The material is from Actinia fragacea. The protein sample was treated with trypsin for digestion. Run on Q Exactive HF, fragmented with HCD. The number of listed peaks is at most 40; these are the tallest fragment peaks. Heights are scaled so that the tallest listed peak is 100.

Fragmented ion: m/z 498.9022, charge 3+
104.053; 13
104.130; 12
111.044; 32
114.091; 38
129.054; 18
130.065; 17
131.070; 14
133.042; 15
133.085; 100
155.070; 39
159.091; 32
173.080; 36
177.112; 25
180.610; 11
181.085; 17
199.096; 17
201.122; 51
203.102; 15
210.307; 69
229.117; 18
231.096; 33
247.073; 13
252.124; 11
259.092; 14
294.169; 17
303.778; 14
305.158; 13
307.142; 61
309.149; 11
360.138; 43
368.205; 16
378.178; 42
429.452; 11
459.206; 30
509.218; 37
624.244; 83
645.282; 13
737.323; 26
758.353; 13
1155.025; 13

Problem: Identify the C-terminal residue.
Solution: K = lysine.

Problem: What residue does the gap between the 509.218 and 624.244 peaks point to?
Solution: The gap comes to 115.026. The residue that fits is aspartate (D), residue mass 115.027.

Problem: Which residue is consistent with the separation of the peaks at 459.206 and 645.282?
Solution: The separation is 186.076, consistent with tryptophan (W) at residue mass 186.079.

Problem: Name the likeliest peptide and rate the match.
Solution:
#1 TEEVWLLDMAC[+57.0215]K | 0.99

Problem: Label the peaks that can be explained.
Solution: {"307.14": "y2 +C[+57.0215]K", "378.18": "y3 +A", "509.22": "y4 +M", "624.24": "y5 +D", "737.32": "y6 +L", "231.10": "b2 +TE", "360.14": "b3 +E", "459.21": "b4 +V", "645.28": "b5 +W", "203.10": "a2", "104.05": "imm M", "133.04": "imm C(cam)", "159.09": "imm W"}

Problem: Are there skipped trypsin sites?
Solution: No missed sites.